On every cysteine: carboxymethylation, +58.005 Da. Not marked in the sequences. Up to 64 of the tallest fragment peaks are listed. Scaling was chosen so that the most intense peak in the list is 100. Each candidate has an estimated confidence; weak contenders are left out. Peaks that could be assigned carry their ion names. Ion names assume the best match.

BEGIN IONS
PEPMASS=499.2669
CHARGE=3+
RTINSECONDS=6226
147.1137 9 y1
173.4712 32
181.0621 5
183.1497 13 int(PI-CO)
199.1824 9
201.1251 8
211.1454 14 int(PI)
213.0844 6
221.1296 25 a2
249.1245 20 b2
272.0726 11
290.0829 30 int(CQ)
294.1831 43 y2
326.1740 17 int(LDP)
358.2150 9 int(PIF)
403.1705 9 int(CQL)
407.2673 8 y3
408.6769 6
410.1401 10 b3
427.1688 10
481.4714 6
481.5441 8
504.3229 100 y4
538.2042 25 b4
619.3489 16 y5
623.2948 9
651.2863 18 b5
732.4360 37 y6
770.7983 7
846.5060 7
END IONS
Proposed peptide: TFCQLILDPIFK
Estimated probability: 0.99
Next best: -
PTMs: only the fixed ones; Theoretical neutral mass: 1494.7792 Da; Precursor error: -0.2 ppm; Share of listed intensity explained: 76%; Cleavages seen: 10 of 11; Taxon: Mus musculus

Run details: The sample was prepared from Mus musculus. Recorded for this sample: material: CD4+ T cells. Proteins were digested with trypsin. For these measurements the instrument was Orbitrap Fusion.